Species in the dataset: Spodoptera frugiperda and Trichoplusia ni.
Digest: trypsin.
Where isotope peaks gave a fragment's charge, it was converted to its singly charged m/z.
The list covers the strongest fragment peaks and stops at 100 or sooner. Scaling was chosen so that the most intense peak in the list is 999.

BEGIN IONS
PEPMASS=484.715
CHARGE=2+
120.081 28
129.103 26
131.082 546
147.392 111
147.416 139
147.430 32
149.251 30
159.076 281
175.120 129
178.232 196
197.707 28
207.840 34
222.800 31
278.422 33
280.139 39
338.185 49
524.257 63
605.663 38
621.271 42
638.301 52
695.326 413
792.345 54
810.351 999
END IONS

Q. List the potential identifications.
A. SADGNWYR
ID confidence: almost certain

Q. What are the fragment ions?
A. 810.351 = y6; 131.082 = a2; 695.326 = y5; 159.076 = b2; 175.120 = y1; 524.257 = y3; 792.345 = y6-H2O; 638.301 = y4; 338.185 = y2; 621.271 = y4-NH3

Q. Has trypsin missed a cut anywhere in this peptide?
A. Zero missed sites.

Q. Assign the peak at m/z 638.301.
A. The ion at m/z 638.301 is y4, corresponding to the last 4 residues (NWYR), charge 1+.